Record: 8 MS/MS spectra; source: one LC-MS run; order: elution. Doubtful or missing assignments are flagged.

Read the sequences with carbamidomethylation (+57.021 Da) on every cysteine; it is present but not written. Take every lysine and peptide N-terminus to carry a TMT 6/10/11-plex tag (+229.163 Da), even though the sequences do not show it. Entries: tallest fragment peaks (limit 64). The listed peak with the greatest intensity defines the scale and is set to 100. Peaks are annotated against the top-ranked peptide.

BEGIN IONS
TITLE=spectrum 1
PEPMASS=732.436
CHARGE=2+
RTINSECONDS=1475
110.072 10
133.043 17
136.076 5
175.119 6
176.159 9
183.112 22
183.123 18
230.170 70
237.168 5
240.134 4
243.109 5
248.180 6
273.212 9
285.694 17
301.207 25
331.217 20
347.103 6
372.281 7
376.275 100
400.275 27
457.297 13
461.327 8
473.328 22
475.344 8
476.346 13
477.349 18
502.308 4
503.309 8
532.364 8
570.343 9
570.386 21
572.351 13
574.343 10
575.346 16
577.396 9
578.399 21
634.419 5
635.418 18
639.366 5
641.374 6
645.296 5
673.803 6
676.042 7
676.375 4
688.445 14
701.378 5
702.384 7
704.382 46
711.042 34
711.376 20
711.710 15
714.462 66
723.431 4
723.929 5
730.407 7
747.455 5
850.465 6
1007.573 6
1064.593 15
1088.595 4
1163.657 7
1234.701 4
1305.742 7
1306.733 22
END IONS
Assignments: 376.28 (y(1)+ +K), 475.34 (y(2)+ +V), 532.36 (y(3)+ +G), 747.46 (y(5)+ +SQ), 1007.57 (y(7)+ +PY), 1064.59 (y(8)+ +G), 1163.66 (y(9)+ +V), 301.21 (b(1)+ +A), 400.28 (b(2)+ +V), 457.30 (b(3)+ +G), 1088.60 (b(9)+), 273.21 (a(1)+), 372.28 (a(2)+), 723.43 (precursor-H2O++), 136.08 (imm(Y)), 230.17 (intact tag), 723.93 (precursor-H2O++ M+1)
Proposed peptide: AVGPYSQGVK, likely
Precursor neutral mass: 1462.857 Da

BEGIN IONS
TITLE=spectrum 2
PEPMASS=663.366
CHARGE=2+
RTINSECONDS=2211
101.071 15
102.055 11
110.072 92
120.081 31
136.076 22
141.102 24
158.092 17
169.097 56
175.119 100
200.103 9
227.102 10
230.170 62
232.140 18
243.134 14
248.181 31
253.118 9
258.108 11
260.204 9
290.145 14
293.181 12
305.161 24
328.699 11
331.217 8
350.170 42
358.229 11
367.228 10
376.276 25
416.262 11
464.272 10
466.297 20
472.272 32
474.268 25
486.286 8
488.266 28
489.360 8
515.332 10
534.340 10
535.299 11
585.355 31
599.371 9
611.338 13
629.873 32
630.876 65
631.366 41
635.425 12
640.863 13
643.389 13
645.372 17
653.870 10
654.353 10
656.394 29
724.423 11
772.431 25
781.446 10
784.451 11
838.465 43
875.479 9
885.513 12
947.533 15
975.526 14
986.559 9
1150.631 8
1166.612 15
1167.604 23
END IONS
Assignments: 175.12 (y(1)+ +R), 290.15 (y(4)++ +EQF), 358.23 (b(1)+ +Q), 486.29 (b(2)+ +Q), 599.37 (b(3)+ +L), 875.48 (b(5)+ +FE), 158.09 (y(1)-NH3+), 305.16 (y(2)-NH3+), 654.35 (precursor-NH3++), 101.07 (imm(Q)), 102.06 (imm(E)), 120.08 (imm(F)), 230.17 (intact tag)
Proposed peptide: QQLFEQFR isolated at M+1, confident
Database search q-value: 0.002
Protein: Probable periplasmic serine endoprotease DegP-like (DQK91_11640, A0A6P1ZI47)
Precursor neutral mass: 1324.717 Da (M+1 peak)

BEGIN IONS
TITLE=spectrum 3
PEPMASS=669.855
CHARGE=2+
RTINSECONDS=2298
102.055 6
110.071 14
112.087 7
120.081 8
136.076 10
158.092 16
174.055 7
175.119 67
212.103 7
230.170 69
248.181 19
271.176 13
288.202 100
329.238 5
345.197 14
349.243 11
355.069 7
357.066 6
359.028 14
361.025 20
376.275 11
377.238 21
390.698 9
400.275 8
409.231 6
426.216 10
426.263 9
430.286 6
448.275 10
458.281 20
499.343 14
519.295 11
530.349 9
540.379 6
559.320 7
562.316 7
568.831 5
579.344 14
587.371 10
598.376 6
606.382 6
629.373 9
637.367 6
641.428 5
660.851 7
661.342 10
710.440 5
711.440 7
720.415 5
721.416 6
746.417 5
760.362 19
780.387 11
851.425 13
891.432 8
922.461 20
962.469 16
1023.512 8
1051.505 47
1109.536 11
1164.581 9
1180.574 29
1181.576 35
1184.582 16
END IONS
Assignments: 175.12 (y(1)+ +R), 288.20 (y(2)+ +L), 559.32 (y(5)+ +AAE), 891.43 (y(7)+ +NW(+31.99)), 962.47 (y(8)+ +A), 377.24 (b(1)+ +F), 448.28 (b(2)+ +A), 562.32 (b(3)+ +N), 780.39 (b(4)+ +W(+31.99)), 851.43 (b(5)+ +A), 922.46 (b(6)+ +A), 1051.51 (b(7)+ +E), 1164.58 (b(8)+ +L), 158.09 (y(1)-NH3+), 271.18 (y(2)-NH3+), 760.36 (y(6)-NH3+), 349.24 (a(1)+), 1023.51 (a(7)+), 660.85 (precursor-H2O++), 661.34 (precursor-NH3++), 102.06 (imm(E)), 112.09 (imm(R-NH3)), 120.08 (imm(F)), 230.17 (intact tag)
Proposed peptide: FANW(+31.99)AAELR, probable
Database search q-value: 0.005
Protein: Adenylosuccinate lyase (DQK91_02565, A0A6P1ZM09)
Precursor neutral mass: 1337.695 Da

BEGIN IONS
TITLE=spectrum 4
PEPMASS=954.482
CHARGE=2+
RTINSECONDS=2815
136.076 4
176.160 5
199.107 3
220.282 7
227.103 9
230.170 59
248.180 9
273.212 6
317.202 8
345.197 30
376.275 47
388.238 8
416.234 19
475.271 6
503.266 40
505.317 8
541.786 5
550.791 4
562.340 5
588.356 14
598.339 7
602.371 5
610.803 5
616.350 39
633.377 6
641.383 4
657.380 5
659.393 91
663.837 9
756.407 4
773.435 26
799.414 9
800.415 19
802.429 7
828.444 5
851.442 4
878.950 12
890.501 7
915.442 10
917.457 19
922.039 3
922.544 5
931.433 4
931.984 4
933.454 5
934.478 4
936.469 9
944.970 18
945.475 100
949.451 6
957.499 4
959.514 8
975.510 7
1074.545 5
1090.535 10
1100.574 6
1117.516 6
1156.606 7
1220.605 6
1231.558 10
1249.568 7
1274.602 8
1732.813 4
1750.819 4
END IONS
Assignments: 376.28 (y(1)+ +K), 505.32 (y(2)+ +E), 562.34 (y(3)+ +G), 659.39 (y(4)+ +P), 773.44 (y(5)+ +N), 959.51 (y(6)+ +W), 1074.55 (y(7)+ +D), 345.20 (b(1)+ +D), 416.23 (b(2)+ +A), 503.27 (b(3)+ +S), 616.35 (b(4)+ +L), 949.45 (b(6)+ +W(+31.99)D), 1249.57 (b(8)+ +WN), 641.38 (y(4)-H2O+), 756.41 (y(5)-NH3+), 1274.60 (y(8)-H2O+), 598.34 (b(4)-H2O+), 931.43 (b(6)-H2O+), 1117.52 (b(7)-H2O+), 1231.56 (b(8)-H2O+), 317.20 (a(1)+), 388.24 (a(2)+), 475.27 (a(3)+), 588.36 (a(4)+), 945.48 (precursor-H2O++), 230.17 (intact tag)
Proposed peptide: DASLW(+31.99)DWNPGEK, likely; or DASLWDW(+31.99)NPGEK, unlikely
Protein: WD40 repeat domain-containing protein (DQK91_09075, A0A6P1ZGB4)
Precursor neutral mass: 1906.949 Da

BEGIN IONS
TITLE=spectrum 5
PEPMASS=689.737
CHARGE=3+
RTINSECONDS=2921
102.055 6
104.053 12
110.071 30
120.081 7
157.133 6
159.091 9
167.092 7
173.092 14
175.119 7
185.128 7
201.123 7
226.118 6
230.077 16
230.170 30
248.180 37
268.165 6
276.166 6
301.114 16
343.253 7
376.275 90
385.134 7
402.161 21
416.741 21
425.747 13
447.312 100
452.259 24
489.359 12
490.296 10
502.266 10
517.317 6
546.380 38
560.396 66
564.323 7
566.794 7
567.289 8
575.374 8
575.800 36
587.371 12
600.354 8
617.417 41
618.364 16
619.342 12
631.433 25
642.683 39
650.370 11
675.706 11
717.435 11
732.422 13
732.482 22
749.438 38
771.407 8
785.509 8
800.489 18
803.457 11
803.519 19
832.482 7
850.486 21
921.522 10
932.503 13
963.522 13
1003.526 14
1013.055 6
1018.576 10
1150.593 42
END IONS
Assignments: 376.28 (y(1)+ +K), 447.31 (y(2)+ +A), 560.40 (y(3)+ +I), 631.43 (y(4)+ +A), 732.48 (y(5)+ +T), 803.52 (y(6)+ +A), 343.25 (b(1)+ +L), 650.37 (b(4)+ +YGS), 749.44 (b(5)+ +V), 850.49 (b(6)+ +T), 921.52 (b(7)+ +A), 1150.59 (b(9)+ +ND), 785.51 (y(6)-H2O+), 832.48 (b(6)-H2O+), 157.13 (int. IA-CO), 173.09 (int. TA), 185.13 (int. IA), 201.12 (int. VT), 230.08 (int. ND), 301.11 (int. AND), 402.16 (int. TAND), 230.17 (intact tag)
Proposed peptide: LYGSVTANDIATAIAK isolated at M+1, confident
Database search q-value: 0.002
Protein: Large ribosomal subunit protein bL9 (rplI, A0ABX6NK14)
Precursor neutral mass: 2066.189 Da (M+1 peak)

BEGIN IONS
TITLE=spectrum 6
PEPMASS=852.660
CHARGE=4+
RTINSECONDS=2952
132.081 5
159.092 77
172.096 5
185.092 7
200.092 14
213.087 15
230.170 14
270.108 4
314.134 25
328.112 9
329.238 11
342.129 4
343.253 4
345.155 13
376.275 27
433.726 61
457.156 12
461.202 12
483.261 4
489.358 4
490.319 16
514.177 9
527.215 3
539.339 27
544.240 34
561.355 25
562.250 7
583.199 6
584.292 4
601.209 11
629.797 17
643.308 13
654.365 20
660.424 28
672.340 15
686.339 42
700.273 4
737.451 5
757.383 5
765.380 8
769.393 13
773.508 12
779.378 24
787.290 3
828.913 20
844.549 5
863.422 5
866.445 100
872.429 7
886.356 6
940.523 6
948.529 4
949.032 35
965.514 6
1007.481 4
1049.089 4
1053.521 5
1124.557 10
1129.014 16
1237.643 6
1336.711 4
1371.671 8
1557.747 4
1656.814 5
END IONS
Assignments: 376.28 (y(1)+ +K), 539.34 (y(2)+ +Y), 654.37 (y(3)+ +D), 769.39 (y(4)+ +D), 866.45 (y(5)+ +P), 433.73 (y(5)++), 965.51 (y(6)+ +V), 483.26 (y(6)++), 343.25 (b(1)+ +L), 737.45 (b(5)+), 629.80 (b(10)++), 1371.67 (b(11)+ +I), 686.34 (b(11)++), 1557.75 (b(12)+ +W), 779.38 (b(12)++), 1656.81 (b(13)+ +V), 828.91 (b(13)++), 872.43 (b(14)++ +S), 1129.01 (b(19)++), 863.42 (b(14)-H2O++), 185.09 (int. PD-CO), 213.09 (int. PD), 270.11 (int. GPD), 328.11 (int. PDD), 342.13 (int. PDE), 457.16 (int. PDED), 159.09 (imm(W)), 230.17 (intact tag)
Proposed peptide: LLGSHSGCCGIWVSGPDEDWVPDDYK, confident
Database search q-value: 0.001
Protein: Adenylyl-sulfate reductase subunit alpha (DQK91_00230, A0A6P1ZPA3)
Precursor neutral mass: 3406.611 Da

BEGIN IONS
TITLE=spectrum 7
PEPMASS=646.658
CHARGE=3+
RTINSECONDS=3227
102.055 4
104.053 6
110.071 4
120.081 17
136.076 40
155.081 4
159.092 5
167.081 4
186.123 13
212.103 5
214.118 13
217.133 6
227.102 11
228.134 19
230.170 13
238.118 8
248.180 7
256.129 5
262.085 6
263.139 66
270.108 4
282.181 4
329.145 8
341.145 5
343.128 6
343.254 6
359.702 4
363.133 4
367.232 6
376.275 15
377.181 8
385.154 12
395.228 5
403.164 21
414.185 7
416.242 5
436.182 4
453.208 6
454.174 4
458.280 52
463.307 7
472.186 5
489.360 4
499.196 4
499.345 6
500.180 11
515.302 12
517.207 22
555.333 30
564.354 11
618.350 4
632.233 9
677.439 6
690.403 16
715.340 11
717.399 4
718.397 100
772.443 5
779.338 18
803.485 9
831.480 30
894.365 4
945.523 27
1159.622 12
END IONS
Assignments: 263.14 (y(2)+ +PF), 377.18 (y(3)+ +N), 779.34 (y(7)+), 894.37 (y(8)+ +D), 343.25 (b(1)+ +L), 458.28 (b(2)+ +D), 555.33 (b(3)+ +P), 718.40 (b(4)+ +Y), 831.48 (b(5)+ +I), 945.52 (b(6)+ +N), 1159.62 (b(8)+ +VD), 715.34 (y(7)-CH4SO+), 690.40 (a(4)+), 803.49 (a(5)+), 155.08 (int. PG), 186.12 (int. NV-CO), 212.10 (int. NP), 214.12 (int. NV), 228.13 (int. IN), 238.12 (int. PGT-H2O), 256.13 (int. PGT), 262.09 (int. M(+15.99)N), 270.11 (int. DPG), 329.15 (int. NVD), 363.13 (int. TM(+15.99)N), 403.16 (int. PGTM(+15.99)), 517.21 (int. PGTM(+15.99)N), 104.05 (imm(M)), 120.08 (imm(F)), 136.08 (imm(Y)), 230.17 (intact tag)
Proposed peptide: LDPYINVDPGTM(+15.99)NPF, probable
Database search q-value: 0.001
Protein: CTP synthase (pyrG, A0A6P1ZC07)
Precursor neutral mass: 1936.952 Da

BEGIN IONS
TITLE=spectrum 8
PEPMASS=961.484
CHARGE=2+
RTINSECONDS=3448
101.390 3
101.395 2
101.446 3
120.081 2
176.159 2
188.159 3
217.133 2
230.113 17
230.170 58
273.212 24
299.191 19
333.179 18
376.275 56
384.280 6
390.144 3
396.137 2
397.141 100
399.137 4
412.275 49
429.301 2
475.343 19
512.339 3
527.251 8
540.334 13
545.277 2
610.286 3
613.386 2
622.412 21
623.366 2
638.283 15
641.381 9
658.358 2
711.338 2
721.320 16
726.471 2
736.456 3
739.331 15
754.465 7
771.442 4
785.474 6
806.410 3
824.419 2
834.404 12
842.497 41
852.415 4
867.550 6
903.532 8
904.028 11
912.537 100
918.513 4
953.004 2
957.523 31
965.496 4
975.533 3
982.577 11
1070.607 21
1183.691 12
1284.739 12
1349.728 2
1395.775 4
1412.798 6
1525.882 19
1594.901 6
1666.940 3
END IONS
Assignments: 230.11 (y(2)+ +PN), 390.14 (y(3)+ +C), 545.28 (b(3)+ +EAD), 658.36 (b(4)+ +L), 771.44 (b(5)+ +L), 918.51 (b(6)+ +F), 975.53 (b(7)+ +G), 957.52 (b(7)-H2O+), 120.08 (imm(F)), 230.17 (intact tag)
Proposed peptide: EADLLFGPFAELCPN, possible
Precursor neutral mass: 1920.953 Da

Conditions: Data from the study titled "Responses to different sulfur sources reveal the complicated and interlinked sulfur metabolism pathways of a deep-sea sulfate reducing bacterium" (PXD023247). Taxon: Oceanidesulfovibrio marinus. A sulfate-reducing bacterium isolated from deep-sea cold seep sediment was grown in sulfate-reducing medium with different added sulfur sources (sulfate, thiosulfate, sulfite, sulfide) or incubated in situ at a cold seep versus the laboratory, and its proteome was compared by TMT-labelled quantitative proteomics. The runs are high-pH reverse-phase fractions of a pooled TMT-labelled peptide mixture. Proteins were cut into peptides with trypsin. Instrument = Q Exactive Plus; fragmentation = HCD.